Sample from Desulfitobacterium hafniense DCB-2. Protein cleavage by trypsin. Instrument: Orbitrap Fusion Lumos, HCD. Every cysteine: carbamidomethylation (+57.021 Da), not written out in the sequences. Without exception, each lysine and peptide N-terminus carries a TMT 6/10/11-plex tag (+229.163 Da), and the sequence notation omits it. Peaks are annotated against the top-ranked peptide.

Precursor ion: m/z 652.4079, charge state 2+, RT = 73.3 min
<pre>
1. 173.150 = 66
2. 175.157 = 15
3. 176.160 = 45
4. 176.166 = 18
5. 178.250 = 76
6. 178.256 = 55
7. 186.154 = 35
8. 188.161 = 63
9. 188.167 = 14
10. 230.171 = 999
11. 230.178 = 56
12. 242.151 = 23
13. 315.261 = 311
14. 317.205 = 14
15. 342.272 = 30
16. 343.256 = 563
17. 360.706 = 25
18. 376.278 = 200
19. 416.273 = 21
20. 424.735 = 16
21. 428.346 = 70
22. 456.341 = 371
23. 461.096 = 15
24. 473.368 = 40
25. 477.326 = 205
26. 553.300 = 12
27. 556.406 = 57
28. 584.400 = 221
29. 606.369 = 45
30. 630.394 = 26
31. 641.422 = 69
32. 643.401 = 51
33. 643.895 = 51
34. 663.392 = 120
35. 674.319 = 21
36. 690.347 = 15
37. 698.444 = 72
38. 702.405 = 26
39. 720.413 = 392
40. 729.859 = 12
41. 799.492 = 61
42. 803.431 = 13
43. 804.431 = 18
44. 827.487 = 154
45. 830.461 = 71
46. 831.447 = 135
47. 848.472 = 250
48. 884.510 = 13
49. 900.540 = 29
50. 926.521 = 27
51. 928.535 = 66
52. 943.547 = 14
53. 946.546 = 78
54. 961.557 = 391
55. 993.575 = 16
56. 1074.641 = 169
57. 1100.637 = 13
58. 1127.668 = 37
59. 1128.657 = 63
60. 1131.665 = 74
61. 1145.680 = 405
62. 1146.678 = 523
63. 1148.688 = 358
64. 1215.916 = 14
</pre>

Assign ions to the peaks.
intact tag at 230.171; b(1) at 343.256; y(5) at 720.413; y(7) at 961.557; b(2) at 456.341; a(1) at 315.261; y(6) at 848.472; b(3) at 584.400; y(2) at 477.326; y(1) at 376.278; b(6) at 827.487; y(6)-NH3 at 831.447; y(4) at 663.392; b(5) at 698.444; y(6)-H2O at 830.461; a(2) at 428.346; b(4) at 641.422; b(7) at 928.535; a(6) at 799.492; a(3) at 556.406; precursor-NH3 2+ at 643.895; precursor-H2O 2+ at 643.401; y(3) at 606.369; a(7) at 900.540; y(5)-H2O at 702.405; internal-LQ at 242.151; y(6) 2+ at 424.735; y(7)-H2O at 943.547

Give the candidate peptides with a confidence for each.
LLQGGETK (confidence 99%)

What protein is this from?
Electron-transferring-flavoprotein dehydrogenase (Dhaf_2774, B8FX79), residues 267 to 274.